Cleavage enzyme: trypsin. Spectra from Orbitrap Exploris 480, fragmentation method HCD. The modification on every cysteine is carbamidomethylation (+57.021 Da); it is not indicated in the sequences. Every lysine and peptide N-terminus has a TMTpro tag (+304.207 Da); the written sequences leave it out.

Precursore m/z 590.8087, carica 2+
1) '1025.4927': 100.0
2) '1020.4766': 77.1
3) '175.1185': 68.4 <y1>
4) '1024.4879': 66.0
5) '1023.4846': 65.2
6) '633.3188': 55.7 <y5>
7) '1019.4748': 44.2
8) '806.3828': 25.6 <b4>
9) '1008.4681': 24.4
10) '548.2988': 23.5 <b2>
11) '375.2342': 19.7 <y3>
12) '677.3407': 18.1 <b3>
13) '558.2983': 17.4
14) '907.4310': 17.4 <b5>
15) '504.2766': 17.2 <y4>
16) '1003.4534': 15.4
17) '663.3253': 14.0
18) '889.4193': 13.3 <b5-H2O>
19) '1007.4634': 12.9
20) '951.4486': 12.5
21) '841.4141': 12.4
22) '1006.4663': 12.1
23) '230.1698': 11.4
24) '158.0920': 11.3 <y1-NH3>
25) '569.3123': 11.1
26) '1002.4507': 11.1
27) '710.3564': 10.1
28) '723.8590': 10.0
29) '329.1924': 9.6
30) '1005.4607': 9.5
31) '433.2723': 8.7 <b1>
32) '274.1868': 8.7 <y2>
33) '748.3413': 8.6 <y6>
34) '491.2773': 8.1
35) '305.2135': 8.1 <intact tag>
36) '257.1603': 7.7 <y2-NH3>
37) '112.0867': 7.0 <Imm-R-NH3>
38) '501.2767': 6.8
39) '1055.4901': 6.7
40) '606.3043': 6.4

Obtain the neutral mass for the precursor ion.
From (m/z − 1.00728) × 2 we get 1179.603 Da.

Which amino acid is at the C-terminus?
R = arginine.

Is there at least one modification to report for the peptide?
The answer is no.

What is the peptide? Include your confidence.
QDEETVR
Assignment confidence: almost certain

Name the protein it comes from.
Switch-associated protein 70 (SWAP70, Q9UH65), residues 441 to 447.

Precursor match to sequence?
The computed m/z is 590.8101; the error is therefore -2.3 ppm.

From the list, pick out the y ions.
y1, y2, y3, y4, y5 and y6.

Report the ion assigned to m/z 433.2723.
m/z 433.2723 is labelled b1, which refers to the first residue (Q), charge 1+.